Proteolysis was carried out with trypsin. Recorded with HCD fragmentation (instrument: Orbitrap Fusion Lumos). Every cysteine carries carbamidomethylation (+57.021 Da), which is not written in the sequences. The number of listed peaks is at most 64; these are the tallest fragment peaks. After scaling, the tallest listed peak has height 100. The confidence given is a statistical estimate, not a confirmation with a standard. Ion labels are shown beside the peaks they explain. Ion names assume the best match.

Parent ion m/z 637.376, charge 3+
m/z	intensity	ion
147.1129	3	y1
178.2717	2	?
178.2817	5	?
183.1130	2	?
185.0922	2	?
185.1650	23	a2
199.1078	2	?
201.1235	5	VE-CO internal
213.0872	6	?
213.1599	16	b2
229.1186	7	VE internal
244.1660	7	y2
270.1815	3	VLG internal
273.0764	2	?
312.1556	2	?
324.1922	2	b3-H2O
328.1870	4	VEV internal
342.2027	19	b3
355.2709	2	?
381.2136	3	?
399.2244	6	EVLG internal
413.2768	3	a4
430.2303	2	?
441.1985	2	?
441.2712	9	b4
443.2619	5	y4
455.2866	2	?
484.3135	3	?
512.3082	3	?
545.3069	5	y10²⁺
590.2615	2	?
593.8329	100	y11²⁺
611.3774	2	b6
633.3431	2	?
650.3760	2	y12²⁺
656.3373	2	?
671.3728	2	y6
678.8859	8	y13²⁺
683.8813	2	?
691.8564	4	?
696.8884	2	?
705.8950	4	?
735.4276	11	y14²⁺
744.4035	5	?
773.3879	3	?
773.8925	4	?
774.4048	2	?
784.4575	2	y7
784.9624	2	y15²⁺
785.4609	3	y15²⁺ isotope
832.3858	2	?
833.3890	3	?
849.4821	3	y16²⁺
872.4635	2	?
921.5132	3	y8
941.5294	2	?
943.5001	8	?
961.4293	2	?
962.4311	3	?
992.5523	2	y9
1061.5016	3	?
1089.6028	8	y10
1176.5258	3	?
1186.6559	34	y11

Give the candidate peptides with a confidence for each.
#1 IVEVLGIPPAHILDQAPK - confident

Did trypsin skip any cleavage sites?
It has none.

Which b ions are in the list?
b2, b3, b4 and b6.

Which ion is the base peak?
Ion: y11²⁺. m/z: 593.8329. Corresponds to the last 11 residues (PPAHILDQAPK), charge 2+.